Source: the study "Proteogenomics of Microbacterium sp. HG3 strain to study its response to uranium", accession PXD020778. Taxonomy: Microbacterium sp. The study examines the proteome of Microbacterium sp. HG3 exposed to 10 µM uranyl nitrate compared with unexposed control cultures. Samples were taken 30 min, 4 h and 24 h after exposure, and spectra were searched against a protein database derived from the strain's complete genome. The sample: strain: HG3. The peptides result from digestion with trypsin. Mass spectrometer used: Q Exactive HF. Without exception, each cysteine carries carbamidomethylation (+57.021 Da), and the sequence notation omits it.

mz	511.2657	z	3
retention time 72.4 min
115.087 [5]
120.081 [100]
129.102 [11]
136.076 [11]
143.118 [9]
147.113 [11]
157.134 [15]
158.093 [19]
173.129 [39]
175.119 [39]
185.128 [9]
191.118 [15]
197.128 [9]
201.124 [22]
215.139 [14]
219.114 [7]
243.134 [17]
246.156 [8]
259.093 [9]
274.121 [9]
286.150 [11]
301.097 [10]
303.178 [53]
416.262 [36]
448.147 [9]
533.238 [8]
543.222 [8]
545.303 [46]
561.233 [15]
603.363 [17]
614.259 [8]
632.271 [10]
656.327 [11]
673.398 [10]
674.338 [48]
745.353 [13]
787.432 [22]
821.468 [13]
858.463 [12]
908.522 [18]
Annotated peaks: 157.134 [internal IA-CO] | 158.093 [y1-NH3] | 175.119 [y1] | 185.128 [internal IA] | 215.139 [internal EI-CO] | 243.134 [internal EI] | 246.156 [y2] | 259.093 [internal EE] | 274.121 [b2] | 286.150 [y3-NH3] | 303.178 [y3] | 416.262 [y4] | 448.147 [internal CGTE] | 533.238 [a5] | 543.222 [b5-H2O] | 545.303 [y5] | 561.233 [b5] | 656.327 [y6-H2O] | 674.338 [y6] | 745.353 [b7] | 787.432 [y7] | 858.463 [y8]
Best candidate: ICGTEIALEEIGAR [firm]
PTMs: only the fixed ones | Error: +2.7 ppm | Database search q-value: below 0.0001